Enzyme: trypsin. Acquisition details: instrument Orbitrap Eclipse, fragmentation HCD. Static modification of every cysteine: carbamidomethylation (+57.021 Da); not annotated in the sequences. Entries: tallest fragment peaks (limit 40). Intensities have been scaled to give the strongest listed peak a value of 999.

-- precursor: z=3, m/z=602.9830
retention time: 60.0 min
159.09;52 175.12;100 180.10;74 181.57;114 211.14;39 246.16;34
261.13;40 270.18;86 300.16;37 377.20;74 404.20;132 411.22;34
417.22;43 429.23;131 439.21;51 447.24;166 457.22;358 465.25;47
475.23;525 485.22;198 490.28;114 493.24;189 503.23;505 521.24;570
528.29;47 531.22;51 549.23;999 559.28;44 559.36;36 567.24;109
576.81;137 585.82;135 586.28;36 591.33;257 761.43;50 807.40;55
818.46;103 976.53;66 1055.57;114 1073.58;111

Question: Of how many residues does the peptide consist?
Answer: The peptide is 17 residues long.

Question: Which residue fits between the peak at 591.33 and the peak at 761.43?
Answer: With a residue mass of 170.11, lysine (K) with acetylation matches the gap of 170.10.

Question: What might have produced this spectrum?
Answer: GVLM[+15.9949]YGPPGTGK[+42.0106]TLMAR
Confidence: very high

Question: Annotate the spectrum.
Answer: y5 = 591.33 | y11-H2O++ = 576.81 | y11++ = 585.82 | y4 = 490.28 | y10-H2O = 1055.57 | y10 = 1073.58 | y7 = 818.46 | y1 = 175.12 | b3 = 270.18 | y3 = 377.20 | y9 = 976.53 | y6 = 761.43 | y10-H2O++ = 528.29 | b4 = 417.22 | y2 = 246.16